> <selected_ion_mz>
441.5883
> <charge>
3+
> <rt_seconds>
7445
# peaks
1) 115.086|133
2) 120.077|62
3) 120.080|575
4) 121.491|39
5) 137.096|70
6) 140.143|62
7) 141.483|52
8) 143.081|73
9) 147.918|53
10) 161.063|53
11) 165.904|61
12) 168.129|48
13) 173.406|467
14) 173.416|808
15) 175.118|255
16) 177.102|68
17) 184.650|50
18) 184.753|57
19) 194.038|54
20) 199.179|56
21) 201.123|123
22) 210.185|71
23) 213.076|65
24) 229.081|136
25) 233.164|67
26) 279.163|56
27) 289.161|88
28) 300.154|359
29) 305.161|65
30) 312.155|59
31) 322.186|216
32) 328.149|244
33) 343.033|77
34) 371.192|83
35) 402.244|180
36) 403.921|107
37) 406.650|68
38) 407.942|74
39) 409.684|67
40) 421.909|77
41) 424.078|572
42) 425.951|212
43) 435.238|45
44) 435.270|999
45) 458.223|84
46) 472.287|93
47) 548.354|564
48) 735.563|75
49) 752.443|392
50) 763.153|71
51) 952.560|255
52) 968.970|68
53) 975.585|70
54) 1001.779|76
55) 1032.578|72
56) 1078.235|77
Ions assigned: 175.118 [y1] | 322.186 [y2] | 435.270 [y3] | 548.354 [y4] | 752.443 [y6] | 952.560 [y8] | 143.081 [b2] | 371.192 [b4] | 458.223 [b5] | 305.161 [y2-NH3] | 115.086 [a2] | 201.123 [internal SL] | 300.154 [internal AVE] | 120.080 [Imm-F]
Best match: AAVESLGFILFR
Match confidence: near certain
Close rivals: none close
PTMs: none
Explained intensity: 46%
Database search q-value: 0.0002
Species: Homo sapiens
Observed mass: 1321.743 Da
Residues the ladder does not order: V3-E4, G7-F8

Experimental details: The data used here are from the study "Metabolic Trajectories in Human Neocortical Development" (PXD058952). The origin of the sample is Homo sapiens. The study maps metabolic rewiring during human neocortical development, following neocortex-derived neuroepithelial stem cells as they differentiate into neurons over four months with quantitative proteomics. Findings were checked in cerebro-cortical organoids and in a microdissected human neocortical specimen. The protease used was trypsin. Mass spectrometer Orbitrap Fusion, fragmentation HCD.